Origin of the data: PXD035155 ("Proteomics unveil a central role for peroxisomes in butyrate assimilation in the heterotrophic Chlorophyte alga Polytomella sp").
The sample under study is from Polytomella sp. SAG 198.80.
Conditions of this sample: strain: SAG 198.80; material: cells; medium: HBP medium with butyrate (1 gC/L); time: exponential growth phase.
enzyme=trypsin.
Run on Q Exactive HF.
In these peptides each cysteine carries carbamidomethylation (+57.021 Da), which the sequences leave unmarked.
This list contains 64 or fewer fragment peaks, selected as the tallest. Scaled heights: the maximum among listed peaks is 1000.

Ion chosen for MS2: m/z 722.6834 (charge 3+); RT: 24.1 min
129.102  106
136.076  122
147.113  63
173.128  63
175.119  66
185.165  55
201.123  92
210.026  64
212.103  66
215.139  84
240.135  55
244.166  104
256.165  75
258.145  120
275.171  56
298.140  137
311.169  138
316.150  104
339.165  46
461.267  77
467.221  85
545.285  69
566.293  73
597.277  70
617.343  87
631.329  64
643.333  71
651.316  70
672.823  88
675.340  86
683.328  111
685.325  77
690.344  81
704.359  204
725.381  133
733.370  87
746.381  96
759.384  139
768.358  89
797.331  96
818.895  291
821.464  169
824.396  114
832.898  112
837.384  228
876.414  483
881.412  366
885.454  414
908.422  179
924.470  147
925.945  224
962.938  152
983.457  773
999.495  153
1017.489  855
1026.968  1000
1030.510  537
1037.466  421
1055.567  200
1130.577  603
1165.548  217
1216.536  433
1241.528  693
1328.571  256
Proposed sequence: LSDVDYTRYEAQYTSVQK
ID confidence: very high
Cleavages seen: 10 of 17
Protein: Peroxin-19 (PPAR00522_LOCUS22129, A0A7S0VN39)
Residues: 278-295
Ion assignments: y1-H2O 129.102; immonium Y 136.076; y1 147.113; a2 173.128; b2 201.123; y2-NH3 258.145; y2 275.171; b3-H2O 298.140; b3 316.150; y4 461.267; b8-NH3^2+ 467.221; y5-NH3 545.285; y6 725.381; y13^2+ 818.895; y14^2+ 876.414; y8 924.470; y15^2+ 925.945; y16^2+ 983.457; y17^2+ 1026.968